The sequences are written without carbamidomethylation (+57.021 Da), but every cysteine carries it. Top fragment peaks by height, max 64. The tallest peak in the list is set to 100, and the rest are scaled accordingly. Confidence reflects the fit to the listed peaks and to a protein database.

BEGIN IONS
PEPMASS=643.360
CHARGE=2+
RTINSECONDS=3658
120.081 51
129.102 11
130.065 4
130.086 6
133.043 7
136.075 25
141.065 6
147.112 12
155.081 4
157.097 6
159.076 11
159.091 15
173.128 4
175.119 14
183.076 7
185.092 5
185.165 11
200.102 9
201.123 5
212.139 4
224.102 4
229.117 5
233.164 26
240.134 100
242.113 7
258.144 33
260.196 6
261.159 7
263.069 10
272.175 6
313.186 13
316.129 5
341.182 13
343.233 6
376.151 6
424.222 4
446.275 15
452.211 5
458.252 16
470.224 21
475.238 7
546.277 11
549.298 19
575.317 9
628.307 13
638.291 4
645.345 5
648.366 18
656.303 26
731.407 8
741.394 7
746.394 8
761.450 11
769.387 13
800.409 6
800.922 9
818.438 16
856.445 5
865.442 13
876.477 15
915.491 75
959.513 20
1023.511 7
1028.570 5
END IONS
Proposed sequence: ASVIPSGVEWIK [99%]
Modified residues: none
Molecular formula: C60H96N14O17
Bonds covered: 9 of 11
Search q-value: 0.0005
From protein: Sulfide:quinone oxidoreductase, mitochondrial (SQOR, Q9Y6N5)
Organism: Homo sapiens
Cleavage: one end was not made by the enzyme
Residues the ladder does not order: A1-S2, G7-V8
Matched peaks:
129.102	y1-H2O
130.086	y1-NH3
141.065	b2-H2O
147.112	y1
159.076	b2
159.091	imm. W
224.102	internal PSG-H2O
240.134	b3-H2O
242.113	internal PSG
258.144	b3
260.196	y2
341.182	internal PSGV
446.275	y3
458.252	y8²⁺
470.224	internal PSGVE
575.317	y4
656.303	internal PSGVEW
731.407	y6
818.438	y7
915.491	y8
1028.570	y9

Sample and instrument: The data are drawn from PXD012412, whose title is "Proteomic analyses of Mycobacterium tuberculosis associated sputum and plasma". The study covers Mycobacterium tuberculosis and Homo sapiens. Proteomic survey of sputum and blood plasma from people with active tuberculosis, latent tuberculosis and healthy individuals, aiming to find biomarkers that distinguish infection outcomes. The sample: extract: FASP tryptic digest. The digestion used trypsin. Data were collected with HCD fragmentation on Q Exactive.